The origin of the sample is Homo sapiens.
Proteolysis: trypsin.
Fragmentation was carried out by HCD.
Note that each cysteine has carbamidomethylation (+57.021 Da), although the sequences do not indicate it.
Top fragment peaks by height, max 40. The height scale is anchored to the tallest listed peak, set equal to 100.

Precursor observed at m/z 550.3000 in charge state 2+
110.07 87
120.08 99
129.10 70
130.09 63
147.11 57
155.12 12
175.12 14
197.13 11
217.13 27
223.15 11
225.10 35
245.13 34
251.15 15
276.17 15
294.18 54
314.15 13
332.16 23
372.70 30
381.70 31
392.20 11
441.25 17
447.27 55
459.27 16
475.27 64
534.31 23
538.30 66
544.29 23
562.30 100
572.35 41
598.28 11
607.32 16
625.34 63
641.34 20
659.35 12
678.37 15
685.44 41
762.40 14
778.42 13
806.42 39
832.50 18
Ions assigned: 147.11 -> y1, 294.18 -> y2, 441.25 -> y3, 538.30 -> y4, 625.34 -> y5, 762.40 -> y6, 381.70 -> y6++, 475.27 -> b4, 562.30 -> b5, 659.35 -> b6, 806.42 -> b7, 129.10 -> y1-H2O, 130.09 -> y1-NH3, 276.17 -> y2-H2O, 607.32 -> y5-H2O, 372.70 -> y6-H2O++, 544.29 -> b5-H2O, 641.34 -> b6-H2O, 197.13 -> a2, 447.27 -> a4, 534.31 -> a5, 778.42 -> a7, 217.13 -> PF-CO internal, 223.15 -> LH-CO internal, 225.10 -> HS internal, 245.13 -> PF internal, 251.15 -> LH internal, 314.15 -> SPF-H2O internal, 332.16 -> SPF internal, 392.20 -> PFF internal, 110.07 -> imm. H, 120.08 -> imm. F
Peptide call: [Gln->pyro-Glu]-QLLHSPFFK, 0.99
Chemical formula: C55H78N12O12; Calculated monoisotopic mass: 1098.5862 Da; Mass error: -0.7 ppm; Intensity explained: 88%; Bonds covered: 6 of 8; Protein's organism: Homo sapiens; Measured neutral mass: 1098.585 Da; Residues whose order the peaks leave open: Q1-L3